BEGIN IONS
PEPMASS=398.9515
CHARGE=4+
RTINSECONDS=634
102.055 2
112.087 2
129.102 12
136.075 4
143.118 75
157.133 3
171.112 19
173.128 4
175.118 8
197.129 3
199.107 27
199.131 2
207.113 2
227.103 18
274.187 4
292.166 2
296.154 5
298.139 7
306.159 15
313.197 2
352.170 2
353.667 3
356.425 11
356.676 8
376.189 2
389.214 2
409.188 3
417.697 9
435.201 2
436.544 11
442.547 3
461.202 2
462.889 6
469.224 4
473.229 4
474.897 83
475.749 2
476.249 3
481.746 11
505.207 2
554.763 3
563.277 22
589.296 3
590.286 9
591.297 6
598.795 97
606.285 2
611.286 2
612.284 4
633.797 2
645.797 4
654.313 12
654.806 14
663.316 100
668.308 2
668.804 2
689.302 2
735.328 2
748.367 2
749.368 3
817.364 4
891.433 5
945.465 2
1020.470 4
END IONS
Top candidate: AVPEAYKQDREMR
Certainty: 0.99
Other possibilities: -
Calculated monoisotopic mass: 1591.7777 Da
Error: -0.5 ppm
Matched intensity: 86%
Backbone bonds with an ion: 11 of 12
Protein match: Capsular exopolysaccharide family (Amuc_1413, B2UKW3)
Species: Akkermansia muciniphila
Neutral mass: 1591.777 Da
Order not fixed by the main ion series: A1-V2
Fragment ions: E immonium at 102.055, R-NH3 immonium at 112.087, Y immonium at 136.075, a2 at 143.118, b2 at 171.112, y1 at 175.118, int(VP) at 197.129, int(PE-CO) at 199.107, int(PE) at 227.103, int(YK) at 292.166, y4++ at 296.154, int(PEA) at 298.139, y2 at 306.159, y5++ at 353.667, y11++++ at 356.425, y11++++ iso1 at 356.676, y6-NH3++ at 409.188, y6++ at 417.697, y3 at 435.201, y10+++ at 442.547, int(PEAY) at 461.202, y7-NH3++ at 473.229, y11+++ at 474.897, y7++ at 481.746, y8-NH3++ at 554.763, y8++ at 563.277, int(PEAYK) at 589.296, y9-NH3++ at 590.286, y4 at 591.297, y9++ at 598.795, y10-H2O++ at 654.313, y10-NH3++ at 654.806, y10++ at 663.316, y5-NH3 at 689.302, y6-NH3 at 817.364

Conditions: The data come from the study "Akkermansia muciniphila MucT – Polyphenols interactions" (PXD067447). The sample derives from Akkermansia muciniphila ATCC BAA-835. Cell pellets lysed by sonication in Tris buffer, proteins reduced, alkylated and trypsin digested; peptides analysed by nanoLC-MS/MS on an nLC1000 with an Orbitrap Exploris 480. Sample conditions: strain: MucT (ATCC BAA-835); material: cells; medium: basal medium; treatment: vehicle control; time: 21 h. Proteolysis: trypsin. Data were collected with HCD fragmentation on Orbitrap Exploris 480.